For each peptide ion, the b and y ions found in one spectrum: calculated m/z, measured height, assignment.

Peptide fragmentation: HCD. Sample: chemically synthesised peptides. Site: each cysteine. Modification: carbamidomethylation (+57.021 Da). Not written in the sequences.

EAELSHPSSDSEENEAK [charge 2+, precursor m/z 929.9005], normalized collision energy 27
921.380=100 "y8"
1192.496=84 "y11"
667.305=31 "b6"
218.150=14 "y2"
665.281=13 "y12(2+)"
806.353=11 "y7"
330.130=11 "b3"
765.339=10 "y14(2+)"
708.797=9 "y13(2+)"
1416.587=8 "y13"
1329.555=8 "y12"
829.861=7 "y15(2+)"
461.235=7 "y4"
530.246=6 "b5"
1095.444=6 "y10"
821.329=6 "b15(2+)"
1641.651=6 "b15"
1398.566=6 "b13"
1053.448=5 "b10"
147.113=5 "y1"
590.278=5 "y5"
1712.688=4 "b16"
865.379=4 "y16(2+)"
443.214=3 "b4"
201.087=3 "b2"
1269.523=3 "b12"
347.193=3 "y3"
1008.412=3 "y9"
699.786=2 "b13(2+)"
764.357=2 "b7"
1512.609=2 "b14"
756.808=2 "b14(2+)"
596.752=2 "y11(2+)"
851.389=1 "b8"
719.321=1 "y6"
1140.480=1 "b11"

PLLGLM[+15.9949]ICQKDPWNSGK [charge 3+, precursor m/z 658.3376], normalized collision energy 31
211.144=100 "b2"
881.934=97 "y15(2+)"
688.341=79 "y6"
825.392=59 "y14(2+)"
938.476=27 "y16(2+)"
147.113=24 "y1"
931.463=20 "y8"
324.228=18 "b3"
796.882=16 "y13(2+)"
740.340=15 "y12(2+)"
291.166=14 "y3"
803.368=8 "y7"
405.209=7 "y4"
1059.522=7 "y9"
494.334=6 "b5"
1219.552=6 "y10"
643.336=6 "b11(2+)"
641.369=5 "b6"
204.134=4 "y2"

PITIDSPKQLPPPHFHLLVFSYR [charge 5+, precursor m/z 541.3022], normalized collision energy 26
572.283=100 "y4"
671.351=63 "y5"
640.356=62 "b17(3+)"
602.661=58 "b16(3+)"
425.214=38 "y3"
547.316=31 "b10(2+)"
678.051=27 "b18(3+)"
708.383=25 "y11(2+)"
211.144=24 "b2"
756.909=19 "y12(2+)"
805.436=17 "y13(2+)"
286.645=17 "y4(2+)"
537.293=16 "y13(3+)"
490.774=15 "b9(2+)"
784.435=10 "y6"
760.076=9 "y19(3+)"
540.303=9 "b5"
338.182=8 "y2"
659.856=8 "y10(2+)"
711.074=7 "b19(3+)"
336.179=6 "y5(2+)"
175.119=5 "y1"
595.843=5 "b11(2+)"
627.335=5 "b6"
591.327=5 "y9(2+)"
312.192=5 "b3"
960.031=4 "b17(2+)"
903.489=3 "b16(2+)"
797.771=3 "y20(3+)"
852.483=3 "b8"
980.541=3 "b9"
831.453=3 "y21(3+)"
425.276=3 "b4"
761.425=3 "b14(2+)"
897.519=3 "y7"
392.721=3 "y6(2+)"
504.942=2 "y12(3+)"
644.369=2 "b12(2+)"
1093.625=2 "b10"
507.952=2 "b14(3+)"
472.591=2 "y11(3+)"
426.745=2 "b8(2+)"
449.263=1 "y7(2+)"

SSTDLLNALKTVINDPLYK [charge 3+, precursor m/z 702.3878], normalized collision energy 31
520.313=100 "y4"
862.467=89 "y7"
915.522=72 "y16(2+)"
801.467=67 "y14(2+)"
966.046=63 "y17(2+)"
744.925=53 "y13(2+)"
175.071=43 "b2"
1062.583=42 "y9"
858.009=37 "y15(2+)"
749.383=28 "y6"
310.176=24 "y2"
147.113=22 "y1"
961.535=18 "y8"
1144.621=16 "b11"
1190.678=15 "y10"
391.146=12 "b4"
635.340=11 "y5"
595.843=10 "y10(2+)"

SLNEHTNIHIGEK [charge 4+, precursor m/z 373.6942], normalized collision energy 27
431.218=100 "y11(3+)"
147.113=66 "y1"
524.780=52 "y9(2+)"
446.261=52 "y4"
333.177=48 "y3"
315.166=41 "b3"
468.913=29 "y12(3+)"
583.320=27 "y5"
456.251=25 "y8(2+)"
201.123=23 "b2"
292.164=22 "y5(2+)"
350.189=20 "y9(3+)"
387.200=20 "b10(3+)"
646.323=17 "y11(2+)"
580.296=15 "b10(2+)"
393.204=7 "y10(3+)"
589.302=7 "y10(2+)"
911.495=6 "y8"
696.404=6 "y6"
449.221=4 "b12(3+)"
455.225=4 "b8(2+)"
348.706=4 "y6(2+)"

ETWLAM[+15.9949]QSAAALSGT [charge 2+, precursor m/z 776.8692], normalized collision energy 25
1176.535=100 "b11"
417.177=74 "b3"
377.203=56 "y4"
264.119=56 "y3"
1105.498=54 "b10"
530.261=50 "b4"
231.098=38 "b2"
601.298=37 "b5"
120.066=36 "y1"
1289.620=33 "b12"
448.240=25 "y5"
1034.461=20 "b9"
876.392=20 "b7"
177.087=17 "y2"
805.405=14 "y9"
963.424=14 "b8"
1023.478=13 "y11"
677.346=12 "y8"
590.314=10 "y7"

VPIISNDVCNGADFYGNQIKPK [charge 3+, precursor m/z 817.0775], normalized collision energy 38
244.166=100 "y2"
197.128=72 "b2"
739.398=65 "b7"
372.261=47 "y3"
310.213=39 "b3"
784.468=33 "y7"
474.269=25 "y8(2+)"
947.531=22 "y8"
423.297=21 "b4"
147.113=20 "y1"
838.467=16 "b8"
1209.626=12 "y10"
1094.599=9 "y9"
485.345=9 "y4"
727.446=7 "y6"
510.329=7 "b5"
624.372=6 "b6"
1337.685=6 "y12"
613.403=5 "y5"
1070.510=4 "y19(2+)"
1611.758=4 "y14"
1280.663=3 "y11"
1355.626=3 "b13"